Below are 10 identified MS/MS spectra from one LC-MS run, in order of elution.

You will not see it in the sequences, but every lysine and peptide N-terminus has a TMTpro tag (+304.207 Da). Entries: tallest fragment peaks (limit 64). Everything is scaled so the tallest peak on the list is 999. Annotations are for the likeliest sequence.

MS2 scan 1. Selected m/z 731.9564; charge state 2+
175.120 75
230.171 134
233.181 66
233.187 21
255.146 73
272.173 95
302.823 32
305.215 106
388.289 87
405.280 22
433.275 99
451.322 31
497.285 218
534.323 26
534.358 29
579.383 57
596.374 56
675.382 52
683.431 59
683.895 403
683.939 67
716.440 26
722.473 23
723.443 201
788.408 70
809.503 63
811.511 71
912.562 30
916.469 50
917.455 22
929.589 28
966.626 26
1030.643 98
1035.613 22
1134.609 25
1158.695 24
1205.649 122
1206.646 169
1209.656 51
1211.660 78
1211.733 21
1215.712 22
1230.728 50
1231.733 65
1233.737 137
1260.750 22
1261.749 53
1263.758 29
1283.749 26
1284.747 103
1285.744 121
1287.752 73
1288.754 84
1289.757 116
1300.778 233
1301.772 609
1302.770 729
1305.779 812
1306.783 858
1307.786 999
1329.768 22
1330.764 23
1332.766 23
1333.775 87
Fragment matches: y1 = 175.12, y2 = 272.17, y4 = 497.29, y5 = 929.59, y6 = 1030.64, b1 = 433.28, b2 = 534.32, b3 = 966.63, b5^2+ = 596.37, y2-NH3 = 255.15, y5-NH3 = 912.56, a1 = 405.28, parent-NH3^2+ = 723.44, cleaved tag = 305.22
Peptide call: QTKPQPR, probability 0.90
Elemental formula: C52[13C]14H113N15[15N]4O17
Monoisotopic mass: 1461.8913 Da

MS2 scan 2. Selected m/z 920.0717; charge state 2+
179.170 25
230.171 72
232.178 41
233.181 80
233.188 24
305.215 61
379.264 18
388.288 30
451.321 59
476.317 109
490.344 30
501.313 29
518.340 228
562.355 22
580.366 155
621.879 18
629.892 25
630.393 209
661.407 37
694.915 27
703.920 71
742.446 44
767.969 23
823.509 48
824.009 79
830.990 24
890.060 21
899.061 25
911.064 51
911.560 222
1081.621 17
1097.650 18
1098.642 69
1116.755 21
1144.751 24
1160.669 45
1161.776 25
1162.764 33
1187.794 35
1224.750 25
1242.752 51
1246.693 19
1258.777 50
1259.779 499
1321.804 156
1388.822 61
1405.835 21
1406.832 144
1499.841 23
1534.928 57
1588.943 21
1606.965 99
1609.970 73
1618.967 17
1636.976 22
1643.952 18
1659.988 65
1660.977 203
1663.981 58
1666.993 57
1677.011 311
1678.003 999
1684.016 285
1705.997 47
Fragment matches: y1 = 451.32, y2 = 580.37, y5 = 1224.75, y6 = 1321.80, y6^2+ = 661.41, b2 = 518.34, b5 = 1144.75, b6 = 1259.78, b6^2+ = 630.39, b7 = 1388.82, b7^2+ = 694.92, y2-H2O = 562.36, b2-NH3 = 501.31, b6-NH3 = 1242.75, b6-NH3^2+ = 621.88, a2 = 490.34, a5 = 1116.76, parent-H2O^2+ = 911.06, parent-NH3^2+ = 911.56, int(PPKD) = 742.45, cleaved tag = 305.22
Peptide call: GRPPKDEK, probability 0.99
Elemental formula: C63[13C]21H142N16[15N]6O22
Monoisotopic mass: 1838.1196 Da
Organism: Mus musculus

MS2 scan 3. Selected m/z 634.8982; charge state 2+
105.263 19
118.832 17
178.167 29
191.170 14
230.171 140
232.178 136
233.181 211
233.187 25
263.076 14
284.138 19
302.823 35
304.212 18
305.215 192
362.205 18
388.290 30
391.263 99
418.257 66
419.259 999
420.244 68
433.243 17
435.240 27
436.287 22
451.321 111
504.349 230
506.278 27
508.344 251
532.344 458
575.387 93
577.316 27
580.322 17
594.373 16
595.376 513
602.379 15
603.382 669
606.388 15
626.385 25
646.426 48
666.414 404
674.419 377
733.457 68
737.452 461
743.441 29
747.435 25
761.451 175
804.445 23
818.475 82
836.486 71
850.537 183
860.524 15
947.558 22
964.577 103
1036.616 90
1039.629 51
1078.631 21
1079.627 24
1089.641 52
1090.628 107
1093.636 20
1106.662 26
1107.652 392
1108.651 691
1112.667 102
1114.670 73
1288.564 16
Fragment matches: y1 = 451.32, y2 = 508.34, y3 = 595.38, y4 = 666.41, y5 = 737.45, y6 = 850.54, b1 = 419.26, b2 = 532.34, b3 = 603.38, b4 = 674.42, b5 = 761.45, b6 = 818.48, b5-H2O = 743.44, a1 = 391.26, a2 = 504.35, a3 = 575.39, a4 = 646.43, a5 = 733.46, parent-NH3^2+ = 626.39, cleaved tag = 305.22
Peptide call: NIAASGK, probability 0.99
Elemental formula: C43[13C]14H99N11[15N]4O16
Monoisotopic mass: 1267.7745 Da
Organism: Mus musculus

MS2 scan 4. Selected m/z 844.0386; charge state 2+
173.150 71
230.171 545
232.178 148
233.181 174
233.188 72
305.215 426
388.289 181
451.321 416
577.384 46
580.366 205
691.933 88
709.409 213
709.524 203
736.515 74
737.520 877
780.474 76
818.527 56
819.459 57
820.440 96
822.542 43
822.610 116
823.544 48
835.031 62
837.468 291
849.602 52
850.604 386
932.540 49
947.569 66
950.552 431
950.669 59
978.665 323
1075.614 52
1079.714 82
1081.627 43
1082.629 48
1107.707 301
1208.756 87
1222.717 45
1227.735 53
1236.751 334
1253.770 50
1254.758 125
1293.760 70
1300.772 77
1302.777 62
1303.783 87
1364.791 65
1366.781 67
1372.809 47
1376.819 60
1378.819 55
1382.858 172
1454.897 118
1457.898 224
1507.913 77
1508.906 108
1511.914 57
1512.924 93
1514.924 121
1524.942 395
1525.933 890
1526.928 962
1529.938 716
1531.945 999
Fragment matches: y1 = 451.32, y2 = 580.37, y3 = 709.41, y5 = 837.47, y6 = 950.55, b1 = 737.52, b2 = 850.60, b4 = 978.67, b5 = 1107.71, b6 = 1236.75, y5-H2O = 819.46, y5-NH3 = 820.44, y6-H2O = 932.54, a1 = 709.52, a2 = 822.61, a4 = 950.67, a5 = 1079.71, a6 = 1208.76, parent-H2O^2+ = 835.03, cleaved tag = 305.22
Peptide call: KIGAEEK, probability 0.95
Elemental formula: C57[13C]21H134N12[15N]6O21
Monoisotopic mass: 1686.0498 Da

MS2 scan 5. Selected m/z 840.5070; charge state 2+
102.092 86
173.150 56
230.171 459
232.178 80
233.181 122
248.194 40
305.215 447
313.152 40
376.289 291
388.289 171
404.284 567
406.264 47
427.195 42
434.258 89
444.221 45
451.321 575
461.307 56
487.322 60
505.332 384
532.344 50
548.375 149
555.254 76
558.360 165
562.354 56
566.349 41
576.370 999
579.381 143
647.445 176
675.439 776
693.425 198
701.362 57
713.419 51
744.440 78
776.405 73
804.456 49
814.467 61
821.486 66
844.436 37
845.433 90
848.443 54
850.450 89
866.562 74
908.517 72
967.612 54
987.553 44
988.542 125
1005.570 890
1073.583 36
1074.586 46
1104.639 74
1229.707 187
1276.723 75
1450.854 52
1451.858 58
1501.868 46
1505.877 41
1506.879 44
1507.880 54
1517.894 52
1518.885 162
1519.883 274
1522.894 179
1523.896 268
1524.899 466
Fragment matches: y1 = 451.32, y2 = 579.38, y3 = 693.43, y4 = 821.49, y5 = 908.52, y6 = 1005.57, y7 = 1104.64, y9 = 1276.72, b1 = 404.28, b2 = 505.33, b3 = 576.37, b4 = 675.44, y2-NH3 = 562.35, y4-NH3 = 804.46, y6-H2O = 987.55, y6-NH3 = 988.54, b2-H2O = 487.32, b3-H2O = 558.36, a1 = 376.29, a3 = 548.38, a4 = 647.45, int(PSQ) = 313.15, int(PSQN) = 427.20, int(PSQNQ) = 555.25, cleaved tag = 305.22
Peptide call: VTAVPSQNQK, probability 0.99
Elemental formula: C61[13C]14H128N16[15N]4O22
Monoisotopic mass: 1678.9863 Da
Organism: Mus musculus

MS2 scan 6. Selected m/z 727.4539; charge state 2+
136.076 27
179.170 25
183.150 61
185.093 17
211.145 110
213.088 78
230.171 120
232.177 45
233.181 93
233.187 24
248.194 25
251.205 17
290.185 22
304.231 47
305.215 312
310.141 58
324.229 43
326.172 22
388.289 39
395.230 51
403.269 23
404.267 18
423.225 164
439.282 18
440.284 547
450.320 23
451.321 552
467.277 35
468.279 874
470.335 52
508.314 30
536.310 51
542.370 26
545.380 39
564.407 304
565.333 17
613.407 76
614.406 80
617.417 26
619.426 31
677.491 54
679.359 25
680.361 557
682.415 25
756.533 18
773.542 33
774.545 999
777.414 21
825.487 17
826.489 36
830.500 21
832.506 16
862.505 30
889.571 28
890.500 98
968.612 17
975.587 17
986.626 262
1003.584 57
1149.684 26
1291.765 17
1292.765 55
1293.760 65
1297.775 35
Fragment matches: y1 = 451.32, y2 = 564.41, y3 = 677.49, y4 = 774.55, y5 = 889.57, y6 = 986.63, b1 = 468.28, b2 = 565.33, b3 = 680.36, b4 = 777.41, b5 = 890.50, b6 = 1003.58, y4-H2O = 756.53, y6-H2O = 968.61, a1 = 440.28, a5 = 862.51, a6 = 975.59, int(PL-CO) = 183.15, int(PD-CO) = 185.09, int(PL) = 211.15, int(PD) = 213.09, int(PDP) = 310.14, int(PLI) = 324.23, int(DPL) = 326.17, int(PDPL) = 423.23, int(PDPLI) = 536.31, immonium Y = 136.08, cleaved tag = 305.22
Peptide call: YPDPLIK, probability 0.99
Elemental formula: C57[13C]14H114N10[15N]4O17
Monoisotopic mass: 1452.8837 Da

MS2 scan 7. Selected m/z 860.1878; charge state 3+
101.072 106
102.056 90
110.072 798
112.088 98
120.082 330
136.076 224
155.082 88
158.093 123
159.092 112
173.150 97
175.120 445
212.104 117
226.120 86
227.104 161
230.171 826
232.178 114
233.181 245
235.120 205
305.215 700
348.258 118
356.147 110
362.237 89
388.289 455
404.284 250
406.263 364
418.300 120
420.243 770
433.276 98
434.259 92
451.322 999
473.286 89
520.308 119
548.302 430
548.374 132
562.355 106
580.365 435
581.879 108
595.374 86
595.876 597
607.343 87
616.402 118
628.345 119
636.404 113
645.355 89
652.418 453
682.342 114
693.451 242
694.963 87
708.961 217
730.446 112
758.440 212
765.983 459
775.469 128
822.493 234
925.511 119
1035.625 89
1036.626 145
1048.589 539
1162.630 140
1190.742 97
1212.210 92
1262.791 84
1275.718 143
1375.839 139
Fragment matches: y1 = 451.32, y2 = 580.37, y3 = 693.45, y4 = 822.49, y6 = 1048.59, y7 = 1162.63, y8 = 1275.72, b1 = 420.24, b2 = 548.30, b3 = 645.36, b4 = 758.44, b5 = 1190.74, b5^2+ = 595.88, b6^2+ = 652.42, b7^2+ = 708.96, b8^2+ = 765.98, y2-H2O = 562.36, a2 = 520.31, a4 = 730.45, int(NP) = 212.10, int(QP) = 226.12, int(PE) = 227.10, int(PEE) = 356.15, immonium Q = 101.07, immonium E = 102.06, cleaved tag = 305.22
Peptide call: DQPLKILNPEEIEK, probability 0.99
Elemental formula: C98[13C]21H199N21[15N]6O34
Monoisotopic mass: 2577.5199 Da
Organism: Mus musculus

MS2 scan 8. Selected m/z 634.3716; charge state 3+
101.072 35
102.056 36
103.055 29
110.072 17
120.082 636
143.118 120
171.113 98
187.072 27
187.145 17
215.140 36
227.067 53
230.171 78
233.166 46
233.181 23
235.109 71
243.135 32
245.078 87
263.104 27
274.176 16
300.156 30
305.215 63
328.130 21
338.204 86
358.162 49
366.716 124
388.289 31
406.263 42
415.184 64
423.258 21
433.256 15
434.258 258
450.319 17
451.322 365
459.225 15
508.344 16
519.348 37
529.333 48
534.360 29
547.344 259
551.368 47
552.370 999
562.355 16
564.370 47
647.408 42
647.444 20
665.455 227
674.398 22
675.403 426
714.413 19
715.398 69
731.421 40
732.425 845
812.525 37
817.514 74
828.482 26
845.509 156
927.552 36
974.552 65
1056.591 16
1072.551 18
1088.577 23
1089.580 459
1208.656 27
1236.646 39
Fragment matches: y1 = 451.32, y2 = 552.37, y3 = 665.46, y4 = 812.53, y5 = 927.55, y6 = 1056.59, b1 = 434.26, b2 = 547.34, b3 = 675.40, b4 = 732.43, b5 = 845.51, b6 = 974.55, b7 = 1089.58, b8 = 1236.65, y2-H2O = 534.36, y3-H2O = 647.44, b2-H2O = 529.33, b4-H2O = 714.41, b4-NH3 = 715.40, b5-NH3 = 828.48, b7-NH3 = 1072.55, a1 = 406.26, a2 = 519.35, a3 = 647.41, a5 = 817.51, a8 = 1208.66, int(GL-CO) = 143.12, int(GL) = 171.11, int(IT-CO) = 187.15, int(IT) = 215.14, int(ED-H2O) = 227.07, int(DF-CO) = 235.11, int(LE) = 243.14, int(ED) = 245.08, int(DF) = 263.10, int(GLE) = 300.16, int(LED) = 358.16, int(GLED) = 415.18, immonium Q = 101.07, immonium E = 102.06, immonium F = 120.08, cleaved tag = 305.22
Peptide call: ELQGLEDFITK, probability 0.99
Elemental formula: C74[13C]14H143N15[15N]4O26
Monoisotopic mass: 1900.0803 Da

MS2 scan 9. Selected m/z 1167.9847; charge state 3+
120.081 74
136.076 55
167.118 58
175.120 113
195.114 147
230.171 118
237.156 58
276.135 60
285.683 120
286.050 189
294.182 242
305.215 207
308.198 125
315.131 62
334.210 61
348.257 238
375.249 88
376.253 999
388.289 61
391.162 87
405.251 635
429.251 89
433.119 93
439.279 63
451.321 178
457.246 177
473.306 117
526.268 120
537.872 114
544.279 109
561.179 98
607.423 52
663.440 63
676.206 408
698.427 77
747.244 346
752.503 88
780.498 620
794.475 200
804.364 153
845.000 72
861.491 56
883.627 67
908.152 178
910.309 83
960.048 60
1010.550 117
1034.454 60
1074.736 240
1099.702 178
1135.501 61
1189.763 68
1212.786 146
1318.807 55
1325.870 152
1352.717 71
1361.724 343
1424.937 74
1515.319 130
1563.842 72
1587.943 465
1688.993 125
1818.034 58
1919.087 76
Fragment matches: y1 = 175.12, y2 = 607.42, y6 = 1074.74, y6^2+ = 537.87, y7 = 1189.76, y8 = 1318.81, y11 = 1587.94, y11^2+ = 794.48, y12 = 1688.99, y12^2+ = 845.00, y13 = 1818.03, y14 = 1919.09, y14^2+ = 960.05, y21^2+ = 1361.72, y24^2+ = 1515.32, y24^3+ = 1010.55, y25^2+ = 1563.84, b1 = 376.25, b2 = 473.31, b5 = 780.50, y21-H2O^2+ = 1352.72, a1 = 348.26, a5 = 752.50, int(PP-CO) = 167.12, int(PP) = 195.11, int(PPV) = 294.18, int(PPL) = 308.20, int(PPPL) = 405.25, int(PPVY) = 457.25, int(PPVYS) = 544.28, immonium Y = 136.08, cleaved tag = 305.22
Peptide call: APPPLPPVYSMETETPTAEDIQLLKR, probability 0.90
Elemental formula: C146[13C]14H259N33[15N]4O47S
Monoisotopic mass: 3500.9086 Da
Organism: Mus musculus

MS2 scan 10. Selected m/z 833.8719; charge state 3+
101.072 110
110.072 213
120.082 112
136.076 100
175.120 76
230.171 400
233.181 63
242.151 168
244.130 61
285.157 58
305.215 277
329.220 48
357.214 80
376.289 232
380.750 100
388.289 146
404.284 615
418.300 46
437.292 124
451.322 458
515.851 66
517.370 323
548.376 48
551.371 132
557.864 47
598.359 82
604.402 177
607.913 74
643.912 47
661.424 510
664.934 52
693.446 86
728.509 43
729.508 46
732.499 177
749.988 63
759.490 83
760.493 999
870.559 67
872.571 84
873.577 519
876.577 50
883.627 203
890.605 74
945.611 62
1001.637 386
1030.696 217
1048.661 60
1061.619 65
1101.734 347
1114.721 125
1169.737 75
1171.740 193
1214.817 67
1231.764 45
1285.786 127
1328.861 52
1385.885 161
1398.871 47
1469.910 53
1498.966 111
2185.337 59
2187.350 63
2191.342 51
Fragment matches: y1 = 451.32, y2 = 883.63, y3 = 1030.70, y3^2+ = 515.85, y4 = 1101.73, y4^2+ = 551.37, y5 = 1214.82, y5^2+ = 607.91, y6 = 1328.86, y6^2+ = 664.93, y7 = 1385.89, y7^2+ = 693.45, y8 = 1498.97, y8^2+ = 749.99, y10^2+ = 870.56, y14^2+ = 1048.66, b1 = 404.28, b2 = 517.37, b3 = 604.40, b4 = 661.42, b5 = 760.49, b6 = 873.58, b7 = 1001.64, b8 = 1114.72, b9 = 1171.74, b10 = 1285.79, b11 = 1398.87, b12 = 1469.91, a1 = 376.29, a5 = 732.50, int(LQ) = 242.15, int(SGV) = 244.13, int(LGN) = 285.16, int(ISGV) = 357.21, immonium Q = 101.07, immonium F = 120.08, cleaved tag = 305.22
Peptide call: VISGVLQLGNIAFKK, probability 0.99
Elemental formula: C98[13C]21H202N22[15N]6O28
Monoisotopic mass: 2498.5770 Da
Organism: Mus musculus

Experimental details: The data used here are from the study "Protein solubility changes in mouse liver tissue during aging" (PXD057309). The material is from Mus musculus. Conditions of this sample: run type: fraction series; material: liver; fraction: 48. The digest was prepared with trypsin. Setup: Orbitrap Exploris 480, HCD.